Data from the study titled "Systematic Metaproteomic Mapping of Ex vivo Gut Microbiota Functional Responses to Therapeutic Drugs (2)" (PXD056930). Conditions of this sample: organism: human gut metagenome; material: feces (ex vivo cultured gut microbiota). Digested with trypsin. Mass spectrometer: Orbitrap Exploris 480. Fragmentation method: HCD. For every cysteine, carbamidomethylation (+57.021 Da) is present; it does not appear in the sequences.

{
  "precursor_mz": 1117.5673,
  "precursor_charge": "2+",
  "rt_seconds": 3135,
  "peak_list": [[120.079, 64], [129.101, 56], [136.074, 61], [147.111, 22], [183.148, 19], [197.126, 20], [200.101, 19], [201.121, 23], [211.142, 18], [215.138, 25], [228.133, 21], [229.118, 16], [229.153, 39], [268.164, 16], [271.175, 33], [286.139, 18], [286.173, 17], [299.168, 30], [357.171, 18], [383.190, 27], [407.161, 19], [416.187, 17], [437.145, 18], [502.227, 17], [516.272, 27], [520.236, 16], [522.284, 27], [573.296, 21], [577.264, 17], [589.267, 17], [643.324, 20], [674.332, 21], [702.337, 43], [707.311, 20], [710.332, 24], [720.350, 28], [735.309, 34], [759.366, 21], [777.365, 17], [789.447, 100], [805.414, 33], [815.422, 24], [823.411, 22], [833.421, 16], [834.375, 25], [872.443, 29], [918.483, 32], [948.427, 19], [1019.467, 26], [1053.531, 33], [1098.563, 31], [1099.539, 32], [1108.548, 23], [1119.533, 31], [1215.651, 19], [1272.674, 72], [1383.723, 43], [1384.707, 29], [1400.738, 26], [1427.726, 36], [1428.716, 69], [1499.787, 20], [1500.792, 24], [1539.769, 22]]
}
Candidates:
1. AAGVECFVQGVPTEPAVDLFK - 99%
Mods: only the fixed ones
Theoretical neutral mass: 2233.1089 Da
Matched intensity: 49%
Backbone bonds with an ion: 10 of 20
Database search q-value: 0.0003
Peaks accounted for: y1 (147.111) | y4 (522.284) | y7 (789.447) | y8 (918.483) | y11 (1215.651) | y12 (1272.674) | y13 (1400.738) | y14 (1499.787) | b3 (200.101) | b4 (299.168) | b7 (735.309) | b8 (834.375) | b10 (1019.467) | y1-H2O (129.101) | y10-H2O (1098.563) | y13-NH3 (1383.723) | y15-NH3²⁺ (815.422) | a4 (271.175) | a7 (707.311) | precursor-H2O²⁺ (1108.548) | internal AGV (228.133) | internal PAV (268.164) | internal GVE (286.139) | internal AGVE (357.171) | internal PAVD (383.190) | internal ECF (437.145) | immonium F (120.079) | y14 iso1 (1500.792)